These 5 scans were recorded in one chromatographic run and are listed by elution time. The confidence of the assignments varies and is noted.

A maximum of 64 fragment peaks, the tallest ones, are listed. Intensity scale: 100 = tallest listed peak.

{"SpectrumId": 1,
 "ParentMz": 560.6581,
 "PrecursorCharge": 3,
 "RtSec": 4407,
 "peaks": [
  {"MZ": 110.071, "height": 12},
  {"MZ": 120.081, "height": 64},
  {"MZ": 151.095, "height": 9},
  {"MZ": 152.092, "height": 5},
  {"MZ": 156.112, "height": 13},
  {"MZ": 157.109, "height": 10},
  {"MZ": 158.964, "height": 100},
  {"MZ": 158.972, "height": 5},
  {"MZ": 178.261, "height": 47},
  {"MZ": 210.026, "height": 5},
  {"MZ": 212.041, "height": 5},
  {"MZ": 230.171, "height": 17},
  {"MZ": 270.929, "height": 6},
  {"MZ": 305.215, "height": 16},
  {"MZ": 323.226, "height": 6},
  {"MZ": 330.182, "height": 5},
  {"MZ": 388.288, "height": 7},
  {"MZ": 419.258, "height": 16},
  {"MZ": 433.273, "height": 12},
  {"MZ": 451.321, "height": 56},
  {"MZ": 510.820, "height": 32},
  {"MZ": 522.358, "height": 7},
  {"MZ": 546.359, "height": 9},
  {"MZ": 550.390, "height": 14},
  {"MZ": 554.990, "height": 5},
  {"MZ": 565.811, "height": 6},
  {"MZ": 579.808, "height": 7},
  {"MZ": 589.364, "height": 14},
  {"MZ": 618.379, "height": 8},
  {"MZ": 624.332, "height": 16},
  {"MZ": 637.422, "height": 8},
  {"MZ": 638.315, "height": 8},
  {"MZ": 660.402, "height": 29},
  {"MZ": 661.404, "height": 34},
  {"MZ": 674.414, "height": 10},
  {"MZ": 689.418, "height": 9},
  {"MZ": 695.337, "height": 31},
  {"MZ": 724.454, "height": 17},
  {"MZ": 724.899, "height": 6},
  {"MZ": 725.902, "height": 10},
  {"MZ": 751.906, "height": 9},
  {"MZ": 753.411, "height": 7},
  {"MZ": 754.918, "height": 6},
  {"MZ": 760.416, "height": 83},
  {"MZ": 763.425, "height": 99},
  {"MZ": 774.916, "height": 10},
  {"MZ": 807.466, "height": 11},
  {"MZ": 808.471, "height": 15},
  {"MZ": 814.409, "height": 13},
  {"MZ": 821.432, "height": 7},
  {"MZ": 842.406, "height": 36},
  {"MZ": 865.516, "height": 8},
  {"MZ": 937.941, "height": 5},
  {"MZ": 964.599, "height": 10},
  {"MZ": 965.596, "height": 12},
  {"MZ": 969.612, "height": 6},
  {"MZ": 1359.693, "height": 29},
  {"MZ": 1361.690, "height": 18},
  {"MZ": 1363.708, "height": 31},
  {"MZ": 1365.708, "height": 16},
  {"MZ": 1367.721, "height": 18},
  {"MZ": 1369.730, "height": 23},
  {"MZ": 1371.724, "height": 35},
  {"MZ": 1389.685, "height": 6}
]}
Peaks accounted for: 120.081: immonium F | 305.215: intact tag | 419.258: b1 | 451.321: y1 | 522.358: y2 | 565.811: y8-18^2+ | 589.364: b3 | 660.402: b4 | 760.416: y4 | 807.466: b5
Proposed sequence: [+304.2071]-NIGAFISEAK[+304.2071] with a sodium ion in place of a proton (+21.982 Da); the site is not settled
Assignment confidence: high, 90%
Close rivals: none found

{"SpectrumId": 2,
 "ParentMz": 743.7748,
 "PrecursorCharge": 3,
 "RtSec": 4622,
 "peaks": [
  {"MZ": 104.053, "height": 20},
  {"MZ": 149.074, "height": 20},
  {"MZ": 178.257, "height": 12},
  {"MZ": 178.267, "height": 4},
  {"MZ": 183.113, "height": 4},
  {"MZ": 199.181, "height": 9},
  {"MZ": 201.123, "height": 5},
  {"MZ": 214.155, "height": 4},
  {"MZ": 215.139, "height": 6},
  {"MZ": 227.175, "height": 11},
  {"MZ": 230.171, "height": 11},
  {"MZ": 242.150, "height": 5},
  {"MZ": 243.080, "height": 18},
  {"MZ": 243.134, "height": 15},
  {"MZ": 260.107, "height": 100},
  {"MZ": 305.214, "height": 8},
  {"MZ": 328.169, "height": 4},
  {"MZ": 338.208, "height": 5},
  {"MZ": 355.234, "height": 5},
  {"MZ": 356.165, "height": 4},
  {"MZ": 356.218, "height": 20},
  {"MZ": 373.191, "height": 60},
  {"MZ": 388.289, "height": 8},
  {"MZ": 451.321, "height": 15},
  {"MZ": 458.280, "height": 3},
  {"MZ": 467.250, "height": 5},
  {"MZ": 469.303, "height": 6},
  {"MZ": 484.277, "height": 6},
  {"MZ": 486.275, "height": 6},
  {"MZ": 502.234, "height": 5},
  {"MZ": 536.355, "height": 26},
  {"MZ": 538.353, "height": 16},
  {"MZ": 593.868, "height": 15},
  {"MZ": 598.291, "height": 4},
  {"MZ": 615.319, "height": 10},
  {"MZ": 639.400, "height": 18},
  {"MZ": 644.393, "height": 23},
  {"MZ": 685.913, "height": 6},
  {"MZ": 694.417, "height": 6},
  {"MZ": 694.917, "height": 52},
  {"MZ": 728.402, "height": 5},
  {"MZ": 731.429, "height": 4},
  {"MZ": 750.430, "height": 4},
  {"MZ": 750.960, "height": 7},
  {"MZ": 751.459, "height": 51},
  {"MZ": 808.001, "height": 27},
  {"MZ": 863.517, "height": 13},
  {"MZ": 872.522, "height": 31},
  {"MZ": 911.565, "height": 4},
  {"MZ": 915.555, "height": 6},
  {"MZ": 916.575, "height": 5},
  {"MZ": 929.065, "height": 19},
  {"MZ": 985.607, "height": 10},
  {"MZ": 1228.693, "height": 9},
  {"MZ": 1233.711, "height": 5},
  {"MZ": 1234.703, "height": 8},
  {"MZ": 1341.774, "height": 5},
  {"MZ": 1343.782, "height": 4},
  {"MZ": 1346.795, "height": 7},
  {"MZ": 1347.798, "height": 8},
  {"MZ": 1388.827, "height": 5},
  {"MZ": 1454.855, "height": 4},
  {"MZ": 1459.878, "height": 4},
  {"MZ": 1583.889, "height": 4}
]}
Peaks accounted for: 104.053: immonium M | 199.181: LL-28 internal | 214.155: QL-28 internal | 215.139: IT internal | 227.175: LL internal | 242.150: QL internal | 243.080: b2-17 | 243.134: LE internal | 260.107: b2 | 305.214: intact tag | 338.208: LLE-18 internal | 355.234: QLL internal | 356.165: b3-17 | 356.218: LLE internal | 373.191: b3 | 451.321: y1 | 458.280: a4 | 469.303: LLEI internal | 484.277: QLLE internal | 486.275: b4 | 536.355: y4^2+ | 538.353: y2 | 593.868: y5^2+ | 598.291: b5-17 | 615.319: b5 | 639.400: y3 | 644.393: y6^2+ | 685.913: y7-18^2+ | 694.917: y7^2+ | 728.402: b6 | 750.430: TTDK[+304.2071] internal | 751.459: y8^2+ | 808.001: y9^2+ | 863.517: y10-18^2+ | 872.522: y10^2+ | 929.065: y11^2+ | 985.607: y12^2+ | 1388.827: y7
Proposed sequence: MQLLEIITTDK[+304.2071]TSK[+304.2071]
Assignment confidence: very high, 99%
Close rivals: none found
Modifications: a TMTpro tag on K11 and a TMTpro tag on K14
Explained intensity: 80%

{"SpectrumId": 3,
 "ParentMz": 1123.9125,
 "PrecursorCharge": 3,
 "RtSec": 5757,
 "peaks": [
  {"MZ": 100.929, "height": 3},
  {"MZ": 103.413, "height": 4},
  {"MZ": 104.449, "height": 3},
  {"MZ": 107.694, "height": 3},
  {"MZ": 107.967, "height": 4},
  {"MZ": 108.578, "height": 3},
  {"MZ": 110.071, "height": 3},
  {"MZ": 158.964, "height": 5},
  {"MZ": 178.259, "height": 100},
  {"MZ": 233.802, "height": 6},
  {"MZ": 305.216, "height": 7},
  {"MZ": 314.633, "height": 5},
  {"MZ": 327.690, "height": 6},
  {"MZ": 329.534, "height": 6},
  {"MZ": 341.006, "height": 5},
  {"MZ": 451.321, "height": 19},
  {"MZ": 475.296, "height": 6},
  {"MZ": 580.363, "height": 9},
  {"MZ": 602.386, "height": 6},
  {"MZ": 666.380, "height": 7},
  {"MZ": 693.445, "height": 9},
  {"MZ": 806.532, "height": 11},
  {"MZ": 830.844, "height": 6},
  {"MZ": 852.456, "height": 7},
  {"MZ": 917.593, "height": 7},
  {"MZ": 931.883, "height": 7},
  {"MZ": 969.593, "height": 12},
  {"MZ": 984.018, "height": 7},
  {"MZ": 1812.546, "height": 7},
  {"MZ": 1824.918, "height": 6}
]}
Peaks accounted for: 110.071: immonium H | 305.216: intact tag | 451.321: y1 | 580.363: y2 | 602.386: b3-64 | 666.380: b3 | 693.445: y3 | 806.532: y4 | 852.456: b4 | 969.593: y5
Proposed sequence: [+304.2071]-M[+15.9949]TLWWEAPLN[+0.9840]DGC[+57.0215]APVTHYIIEK[+304.2071]
Assignment confidence: moderate, 70%
Close rivals: [+304.2071]-M[+15.9949]TLWWEAPLNDGC[+57.0215]APVTHYIIEK[+304.2071] with an M+1 precursor [very low, 20%]
A deamidated peptide is hard to tell from a heavier isotope of the unmodified one.

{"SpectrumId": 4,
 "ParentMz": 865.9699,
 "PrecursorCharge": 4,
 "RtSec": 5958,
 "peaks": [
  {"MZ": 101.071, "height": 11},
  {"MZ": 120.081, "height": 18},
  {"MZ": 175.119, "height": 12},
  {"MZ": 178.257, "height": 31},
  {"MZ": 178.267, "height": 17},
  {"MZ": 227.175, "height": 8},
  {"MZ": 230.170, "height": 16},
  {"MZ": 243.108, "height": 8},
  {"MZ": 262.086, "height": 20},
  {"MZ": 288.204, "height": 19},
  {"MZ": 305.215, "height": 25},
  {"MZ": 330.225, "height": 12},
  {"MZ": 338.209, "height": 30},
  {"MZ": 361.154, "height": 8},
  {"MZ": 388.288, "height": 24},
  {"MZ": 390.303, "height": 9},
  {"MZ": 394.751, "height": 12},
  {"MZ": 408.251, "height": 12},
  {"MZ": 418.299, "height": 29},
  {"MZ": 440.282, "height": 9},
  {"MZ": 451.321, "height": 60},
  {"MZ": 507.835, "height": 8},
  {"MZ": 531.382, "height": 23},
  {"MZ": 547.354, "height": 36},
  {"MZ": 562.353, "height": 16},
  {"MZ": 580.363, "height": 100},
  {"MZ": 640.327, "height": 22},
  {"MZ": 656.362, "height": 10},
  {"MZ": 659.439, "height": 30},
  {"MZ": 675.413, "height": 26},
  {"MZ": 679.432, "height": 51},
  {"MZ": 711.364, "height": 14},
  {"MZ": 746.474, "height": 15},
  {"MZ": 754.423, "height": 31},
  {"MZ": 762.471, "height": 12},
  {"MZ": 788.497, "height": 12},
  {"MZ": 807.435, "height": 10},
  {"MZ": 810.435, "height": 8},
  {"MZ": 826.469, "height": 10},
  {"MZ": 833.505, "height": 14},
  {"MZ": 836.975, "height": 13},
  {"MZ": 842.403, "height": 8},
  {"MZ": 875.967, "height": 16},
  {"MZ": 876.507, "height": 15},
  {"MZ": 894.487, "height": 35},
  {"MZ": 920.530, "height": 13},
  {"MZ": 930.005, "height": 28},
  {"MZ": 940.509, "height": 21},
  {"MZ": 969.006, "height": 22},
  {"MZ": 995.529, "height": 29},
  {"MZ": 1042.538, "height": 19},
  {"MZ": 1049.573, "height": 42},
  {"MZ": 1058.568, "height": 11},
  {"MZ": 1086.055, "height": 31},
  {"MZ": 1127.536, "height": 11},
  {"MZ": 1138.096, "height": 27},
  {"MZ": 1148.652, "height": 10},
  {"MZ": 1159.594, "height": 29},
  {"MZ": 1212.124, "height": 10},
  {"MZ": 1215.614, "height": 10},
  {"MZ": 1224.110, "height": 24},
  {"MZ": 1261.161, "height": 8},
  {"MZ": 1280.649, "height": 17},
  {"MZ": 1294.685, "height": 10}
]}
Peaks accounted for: 101.071: immonium Q | 120.081: immonium F | 175.119: y1 | 288.204: y2 | 305.215: intact tag | 338.209: b3^2+ | 394.751: b4^2+ | 507.835: b6^2+ | 547.354: b2 | 656.362: y11^2+ | 675.413: b3 | 754.423: y13^2+ | 788.497: b4 | 807.435: y6 | 810.435: y14-17^2+ | 875.967: y15^2+ | 969.006: y16^2+ | 1042.538: y17^2+ | 1058.568: y9 | 1086.055: y18^2+ | 1159.594: y19^2+ | 1224.110: y20^2+ | 1280.649: y21^2+ | 1294.685: y11-17
Proposed sequence: K[+304.2071]NQLLLEFSFWNEPVPRPGPNIYELR
Assignment confidence: very high, 99%
Close rivals: none found
Modifications: a TMTpro tag on K1
Explained intensity: 34%

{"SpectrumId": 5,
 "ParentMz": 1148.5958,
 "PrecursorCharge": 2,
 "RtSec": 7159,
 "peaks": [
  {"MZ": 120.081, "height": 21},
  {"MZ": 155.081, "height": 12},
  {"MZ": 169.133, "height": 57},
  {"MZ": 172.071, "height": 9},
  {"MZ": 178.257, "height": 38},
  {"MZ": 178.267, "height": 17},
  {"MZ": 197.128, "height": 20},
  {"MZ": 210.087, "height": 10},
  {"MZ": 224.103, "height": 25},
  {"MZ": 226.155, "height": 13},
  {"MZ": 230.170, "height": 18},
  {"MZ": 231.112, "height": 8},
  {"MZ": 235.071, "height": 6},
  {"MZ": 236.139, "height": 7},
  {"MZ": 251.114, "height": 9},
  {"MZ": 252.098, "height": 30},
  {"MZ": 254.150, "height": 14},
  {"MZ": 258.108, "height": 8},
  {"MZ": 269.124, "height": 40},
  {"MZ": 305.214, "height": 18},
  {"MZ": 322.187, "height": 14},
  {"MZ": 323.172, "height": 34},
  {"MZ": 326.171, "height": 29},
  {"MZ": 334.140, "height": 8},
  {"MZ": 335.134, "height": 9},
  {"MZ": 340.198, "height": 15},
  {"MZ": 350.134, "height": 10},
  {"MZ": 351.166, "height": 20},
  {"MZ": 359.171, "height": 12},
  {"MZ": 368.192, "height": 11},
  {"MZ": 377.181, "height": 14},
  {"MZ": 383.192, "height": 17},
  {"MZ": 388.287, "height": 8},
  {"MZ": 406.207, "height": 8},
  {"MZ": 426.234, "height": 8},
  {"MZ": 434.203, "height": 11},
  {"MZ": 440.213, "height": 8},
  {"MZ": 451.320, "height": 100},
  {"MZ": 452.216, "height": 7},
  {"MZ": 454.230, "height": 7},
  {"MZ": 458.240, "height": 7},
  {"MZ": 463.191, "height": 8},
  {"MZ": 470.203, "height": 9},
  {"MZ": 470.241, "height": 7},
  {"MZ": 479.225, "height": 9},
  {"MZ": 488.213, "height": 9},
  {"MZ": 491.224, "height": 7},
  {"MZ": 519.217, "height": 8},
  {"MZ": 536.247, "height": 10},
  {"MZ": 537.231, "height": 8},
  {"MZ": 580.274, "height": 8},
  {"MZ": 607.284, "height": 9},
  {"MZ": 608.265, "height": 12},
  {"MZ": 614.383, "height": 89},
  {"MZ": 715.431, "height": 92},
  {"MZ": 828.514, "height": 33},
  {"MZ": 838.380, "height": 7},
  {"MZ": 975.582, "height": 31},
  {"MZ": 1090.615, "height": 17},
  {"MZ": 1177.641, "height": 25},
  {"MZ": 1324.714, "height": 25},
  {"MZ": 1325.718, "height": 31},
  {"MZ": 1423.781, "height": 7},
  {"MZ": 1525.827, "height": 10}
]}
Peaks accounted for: 120.081: immonium F | 155.081: GP internal | 169.133: PV-28 internal | 172.071: b2 | 197.128: PV internal | 251.114: b3-18 | 252.098: b3-17 | 254.150: GPV internal | 258.108: EGA internal | 269.124: b3 | 305.214: intact tag | 326.171: PVE internal | 340.198: a4 | 350.134: FSD internal | 351.166: b4-17 | 368.192: b4 | 377.181: GAFT internal | 383.192: GPVE internal | 451.320: y1 | 454.230: PVEGA internal | 479.225: b5-18 | 536.247: b6-18 | 537.231: b6-17 | 607.284: b7-18 | 608.265: b7-17 | 614.383: y2 | 715.431: y3 | 828.514: y4 | 975.582: y5 | 1090.615: y6 | 1177.641: y7 | 1324.714: y8 | 1325.718: y8 13C | 1423.781: y9
Proposed sequence: NGPVEGAFTVFSDFLTYK[+304.2071]
Assignment confidence: very high, 99%
Close rivals: none found
Modifications: a TMTpro tag on K18
Explained intensity: 71%

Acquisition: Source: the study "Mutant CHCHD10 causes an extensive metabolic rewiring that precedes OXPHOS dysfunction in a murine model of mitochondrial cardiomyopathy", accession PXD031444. Sample from Mus musculus. Sample conditions: material: heart. Digested with trypsin. The instrument was Orbitrap Fusion Lumos, and the fragmentation method was HCD.